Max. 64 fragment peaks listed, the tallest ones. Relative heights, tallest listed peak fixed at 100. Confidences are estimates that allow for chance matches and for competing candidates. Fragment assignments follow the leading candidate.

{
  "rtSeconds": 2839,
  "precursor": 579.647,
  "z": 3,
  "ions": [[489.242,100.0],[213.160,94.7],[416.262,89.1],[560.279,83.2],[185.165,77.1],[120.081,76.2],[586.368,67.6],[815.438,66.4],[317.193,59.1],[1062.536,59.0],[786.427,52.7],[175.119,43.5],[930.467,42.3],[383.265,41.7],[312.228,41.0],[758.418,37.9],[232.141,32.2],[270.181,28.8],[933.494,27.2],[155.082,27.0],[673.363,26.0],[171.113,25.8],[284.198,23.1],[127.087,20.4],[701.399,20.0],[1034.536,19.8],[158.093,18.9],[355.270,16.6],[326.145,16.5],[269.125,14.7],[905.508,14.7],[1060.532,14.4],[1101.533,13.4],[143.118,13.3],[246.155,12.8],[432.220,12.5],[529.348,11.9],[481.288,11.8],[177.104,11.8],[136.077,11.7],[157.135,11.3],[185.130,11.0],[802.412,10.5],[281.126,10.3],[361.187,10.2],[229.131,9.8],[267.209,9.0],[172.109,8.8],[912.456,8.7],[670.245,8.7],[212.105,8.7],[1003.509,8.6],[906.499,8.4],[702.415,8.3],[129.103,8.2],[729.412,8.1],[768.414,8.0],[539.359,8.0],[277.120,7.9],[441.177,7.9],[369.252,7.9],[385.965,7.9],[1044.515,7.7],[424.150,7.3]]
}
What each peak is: 175.119 -> y1 +R, 246.155 -> y2 +A, 317.193 -> y3 +A, 416.262 -> y4 +V, 529.348 -> y5 +L, 586.368 -> y6 +G, 701.399 -> y7 +D, 758.418 -> y8 +G, 815.438 -> y9 +G, 930.467 -> y10 +N[Deamidated], 1044.515 -> y11 +N, 1101.533 -> y12 +G, 213.160 -> b2 +VL, 312.228 -> b3 +V, 383.265 -> b4 +A, 539.359 -> b6 +VG, 158.093 -> y1-NH3, 229.131 -> y2-NH3, 912.456 -> y10-H2O, 185.165 -> a2, 355.270 -> a4, 127.087 -> int(GP-CO), 143.118 -> int(VA-CO), 155.082 -> int(GP), 171.113 -> int(VA), 212.105 -> int(GPG), 269.125 -> int(PGN), 270.181 -> int(VAV), 284.198 -> int(LVA), 326.145 -> int(GPGN), 441.177 -> int(PGNN[Deamidated]G)
Matches:
* VLVAVGPGNN[Deamidated]GGDGLVAAR, probable, 95%
PTMs: deamidation on N10 | Share of listed intensity explained: 58% | Bond coverage: 16 of 18 | Protein's organism: Sordaria macrospora | Measured neutral mass: 1735.919 Da

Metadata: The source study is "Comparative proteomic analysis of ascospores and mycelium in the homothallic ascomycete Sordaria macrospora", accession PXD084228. Taxonomy: Sordaria macrospora. Digested with trypsin. Precursors were fragmented using HCD; instrument: Q Exactive HF.